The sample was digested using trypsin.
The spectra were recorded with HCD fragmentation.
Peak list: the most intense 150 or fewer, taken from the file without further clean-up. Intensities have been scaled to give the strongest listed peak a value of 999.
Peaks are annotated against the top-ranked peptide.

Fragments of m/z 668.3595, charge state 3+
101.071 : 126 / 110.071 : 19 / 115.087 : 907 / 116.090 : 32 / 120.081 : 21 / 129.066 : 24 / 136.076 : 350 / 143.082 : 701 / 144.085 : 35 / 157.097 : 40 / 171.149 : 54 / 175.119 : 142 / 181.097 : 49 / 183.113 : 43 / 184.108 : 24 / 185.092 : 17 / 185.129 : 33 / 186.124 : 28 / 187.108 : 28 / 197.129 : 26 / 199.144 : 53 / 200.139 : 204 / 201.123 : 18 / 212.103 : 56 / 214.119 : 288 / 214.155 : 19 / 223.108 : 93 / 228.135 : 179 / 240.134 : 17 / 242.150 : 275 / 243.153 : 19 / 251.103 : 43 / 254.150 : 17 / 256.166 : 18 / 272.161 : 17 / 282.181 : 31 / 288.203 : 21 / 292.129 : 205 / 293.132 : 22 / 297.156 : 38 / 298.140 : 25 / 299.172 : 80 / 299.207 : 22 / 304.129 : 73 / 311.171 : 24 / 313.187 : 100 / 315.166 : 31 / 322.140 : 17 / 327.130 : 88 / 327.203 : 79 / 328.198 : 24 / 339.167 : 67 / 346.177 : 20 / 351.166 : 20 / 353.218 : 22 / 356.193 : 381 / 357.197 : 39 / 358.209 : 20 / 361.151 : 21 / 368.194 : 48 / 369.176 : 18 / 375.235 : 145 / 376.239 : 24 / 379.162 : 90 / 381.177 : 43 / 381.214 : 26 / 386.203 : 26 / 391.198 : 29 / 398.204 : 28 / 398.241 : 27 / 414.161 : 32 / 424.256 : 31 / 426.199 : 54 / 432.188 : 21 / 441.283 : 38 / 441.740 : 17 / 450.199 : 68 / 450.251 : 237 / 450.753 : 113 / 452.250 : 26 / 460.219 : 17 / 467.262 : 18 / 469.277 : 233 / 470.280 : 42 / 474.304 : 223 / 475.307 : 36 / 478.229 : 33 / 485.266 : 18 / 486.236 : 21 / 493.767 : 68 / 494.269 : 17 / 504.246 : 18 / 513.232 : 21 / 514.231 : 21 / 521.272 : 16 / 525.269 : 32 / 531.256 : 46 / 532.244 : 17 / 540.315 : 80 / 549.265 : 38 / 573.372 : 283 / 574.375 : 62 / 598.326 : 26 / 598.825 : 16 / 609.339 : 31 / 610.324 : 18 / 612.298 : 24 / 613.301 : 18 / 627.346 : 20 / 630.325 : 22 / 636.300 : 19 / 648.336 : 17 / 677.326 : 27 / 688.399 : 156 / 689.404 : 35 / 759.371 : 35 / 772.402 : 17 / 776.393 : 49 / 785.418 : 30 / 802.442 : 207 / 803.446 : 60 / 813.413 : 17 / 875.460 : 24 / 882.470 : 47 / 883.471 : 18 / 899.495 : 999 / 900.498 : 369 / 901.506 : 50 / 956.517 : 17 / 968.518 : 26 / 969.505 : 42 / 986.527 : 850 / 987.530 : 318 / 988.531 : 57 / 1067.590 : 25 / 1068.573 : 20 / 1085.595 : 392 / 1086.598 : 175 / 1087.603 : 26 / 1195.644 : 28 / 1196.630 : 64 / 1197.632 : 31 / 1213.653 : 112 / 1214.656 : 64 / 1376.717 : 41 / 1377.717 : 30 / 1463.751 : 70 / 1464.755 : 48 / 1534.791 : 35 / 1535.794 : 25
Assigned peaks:
ion	m/z
imm(Q)	101.071
a1	115.087
a1 M+1	116.090
imm(Y)	136.076
b1	143.082
b1 M+1	144.085
SP-CO internal	157.097
VV-CO internal	171.149
y1	175.119
SI-H2O internal	183.113
PN-CO internal	184.108
SP internal	185.092
IA internal	185.129
VN-CO internal	186.124
VS internal	187.108
VV internal	199.144
NI-CO internal	200.139
SI internal	201.123
PN internal	212.103
VN internal	214.119
a2	214.155
SY-CO internal	223.108
NI internal	228.135
b2	242.150
b2 M+1	243.153
SY internal	251.103
IAS-H2O internal	254.150
IAS internal	272.161
y2	288.203
YQ internal	292.129
YQ internal M+1	293.132
QVS-H2O internal	297.156
NIA internal	299.172
ASY-H2O internal	304.129
QVS internal	315.166
ASY internal	322.140
PND internal	327.130
VNI internal	327.203
a3	328.198
b3-NH3	339.167
b3	356.193
b3 M+1	357.197
y3-NH3	358.209
SYQ-H2O internal	361.151
y3	375.235
y3 M+1	376.239
SYQ internal	379.162
NIAS internal	386.203
YQV internal	391.198
VSPN internal	398.204
VNIA internal	398.241
SPND internal	414.161
PNDV internal	426.199
a4	441.283
y8-NH3 2+	441.740
ASYQ internal	450.199
y8 2+	450.251
y8 2+ M+1	450.753
b4-NH3	452.250
b4	469.277
b4 M+1	470.280
y4	474.304
y4 M+1	475.307
SYQV internal	478.229
y9 2+	493.767
y9 2+ M+1	494.269
PNDVV internal	525.269
b5	540.315
y5	573.372
y5 M+1	574.375
y11-H2O 2+	598.326
y11-H2O 2+ M+1	598.825
b6-H2O	609.339
b6-NH3	610.324
PNDVVS internal	612.298
PNDVVS internal M+1	613.301
b6	627.346
y6	688.399
y6 M+1	689.404
b7-H2O	772.402
y7-NH3	785.418
y7	802.442
y7 M+1	803.446
y8-NH3	882.470
y8-NH3 M+1	883.471
y8	899.495
y8 M+1	900.498
y8 M+2	901.506
y9-H2O	968.518
y9-NH3	969.505
y9	986.527
y9 M+1	987.530
y9 M+2	988.531
y10-H2O	1067.590
y10-NH3	1068.573
y10	1085.595
y10 M+1	1086.598
y10 M+2	1087.603
y11-H2O	1195.644
y11-NH3	1196.630
y11-NH3 M+1	1197.632
y11	1213.653
y11 M+1	1214.656
y12	1376.717
y12 M+1	1377.717
y13	1463.751
y13 M+1	1464.755
y14	1534.791
y14 M+1	1535.794
Top candidate: (+43.01)-VVNIASYQVSPNDVVSIR
Confidence in the match: 0.85
Mods: carbamylation on the N-terminus
Chemical formula: C87H143N25O29
Monoisotopic mass: 2002.0484 Da
Error: +4.1 ppm
Precursor neutral mass: 2002.057 Da